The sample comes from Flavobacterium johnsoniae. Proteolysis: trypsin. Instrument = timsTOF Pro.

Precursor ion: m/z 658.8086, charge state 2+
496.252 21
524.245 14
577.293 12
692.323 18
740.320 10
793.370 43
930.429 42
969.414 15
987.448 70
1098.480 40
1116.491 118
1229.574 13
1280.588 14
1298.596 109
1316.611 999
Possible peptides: {"SIEGHTDNTGSAK": "99%"}
Modifications: none
Theoretical neutral mass: 1315.6004 Da
Matched intensity: 91%
Bonds covered: 7 of 12
From protein: Thrombospondin type 3 repeat-containing protein (SAMN05444388_109118, A0A1M5S404)
Location: 409-421
Peak labels:
- 577.29: y6
- 692.32: y7
- 793.37: y8
- 930.43: y9
- 987.45: y10
- 1116.49: y11
- 1229.57: y12
- 524.25: b5
- 740.32: b7
- 1098.48: y11-H2O
- 496.25: a5
- 1316.61: parent